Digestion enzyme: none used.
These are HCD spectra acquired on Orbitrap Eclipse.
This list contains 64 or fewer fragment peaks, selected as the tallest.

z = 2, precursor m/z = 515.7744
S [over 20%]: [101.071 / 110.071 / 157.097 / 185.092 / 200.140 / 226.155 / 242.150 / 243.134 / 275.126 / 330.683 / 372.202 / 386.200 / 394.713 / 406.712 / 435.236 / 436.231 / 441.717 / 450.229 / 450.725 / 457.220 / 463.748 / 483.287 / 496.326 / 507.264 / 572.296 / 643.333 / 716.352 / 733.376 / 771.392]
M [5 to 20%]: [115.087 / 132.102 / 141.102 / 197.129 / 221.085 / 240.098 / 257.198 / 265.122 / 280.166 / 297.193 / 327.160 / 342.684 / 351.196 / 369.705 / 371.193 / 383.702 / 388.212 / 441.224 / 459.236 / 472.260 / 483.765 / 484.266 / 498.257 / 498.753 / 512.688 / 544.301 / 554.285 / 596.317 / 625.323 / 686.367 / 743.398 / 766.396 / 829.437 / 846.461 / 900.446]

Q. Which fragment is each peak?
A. 771.392 b7 | 386.200 b7²⁺ | 450.229 b8²⁺ | 157.097 a2 | 242.150 y2-H2O | 643.333 b6 | 243.134 y2-NH3 | 507.264 p-NH3²⁺ | 185.092 b2 | 110.071 Imm-H | 101.071 Imm-Q | 733.376 y6 | 572.296 b5 | 463.748 y8-NH3²⁺ | 441.717 b8-NH3²⁺ | 435.236 b4 | 275.126 internal-HH | 716.352 y6-NH3 | 544.301 a5 | 132.102 y1 | 472.260 y8²⁺ | 596.317 y5 | 846.461 y7 | 829.437 y7-NH3 | 280.166 b3-H2O | 625.323 b6-H2O | 388.212 internal-LHH | 554.285 b5-H2O | 441.224 b8-H2O²⁺ | 743.398 a7 | 371.193 y3-NH3

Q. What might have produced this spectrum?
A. SPLHHAQQL (prob. 99%)

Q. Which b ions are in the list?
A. b2, b4, b5, b6, b7 and b8.